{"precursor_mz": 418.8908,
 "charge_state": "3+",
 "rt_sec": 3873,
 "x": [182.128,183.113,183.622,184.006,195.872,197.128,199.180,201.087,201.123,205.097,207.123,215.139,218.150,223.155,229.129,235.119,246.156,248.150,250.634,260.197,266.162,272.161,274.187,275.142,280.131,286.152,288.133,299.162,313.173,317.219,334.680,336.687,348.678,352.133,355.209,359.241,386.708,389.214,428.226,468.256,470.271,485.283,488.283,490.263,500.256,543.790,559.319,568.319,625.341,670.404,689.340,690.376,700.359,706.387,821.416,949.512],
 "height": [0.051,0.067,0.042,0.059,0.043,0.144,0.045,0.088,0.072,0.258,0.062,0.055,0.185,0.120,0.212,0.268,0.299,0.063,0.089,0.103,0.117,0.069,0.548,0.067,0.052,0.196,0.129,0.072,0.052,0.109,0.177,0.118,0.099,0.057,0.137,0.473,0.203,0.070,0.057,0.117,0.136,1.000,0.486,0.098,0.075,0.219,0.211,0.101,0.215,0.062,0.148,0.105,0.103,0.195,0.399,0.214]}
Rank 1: APHKDFAEIAR (confidence 0.99)
Chemical formula: C56H87N17O16; Matched intensity: 33%; Protein match: GTP pyrophosphokinase (relA, Q8KC80); Residues: 564-574; Taxon: Chlorobaculum tepidum; Stretches of unproven order: A1-P2, A10-R11
Assigned peaks: 488.283 y4 | 359.241 y3 | 821.416 y7 | 246.156 y2 | 543.790 y9(2+) | 949.512 y8 | 229.129 y2-NH3 | 559.319 y5 | 706.387 y6 | 470.271 y4-H2O | 348.678 b6(2+) | 275.142 b5(2+)

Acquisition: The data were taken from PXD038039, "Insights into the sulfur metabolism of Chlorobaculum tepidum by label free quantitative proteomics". The sample is from Chlorobaculum tepidum TLS. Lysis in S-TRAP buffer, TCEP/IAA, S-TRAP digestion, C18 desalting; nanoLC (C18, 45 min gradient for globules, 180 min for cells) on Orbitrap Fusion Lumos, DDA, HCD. Conditions of this sample: material: whole cell lysate; time: 40 hours post incubation. Proteins were cut into peptides with trypsin. Fragmentation = HCD.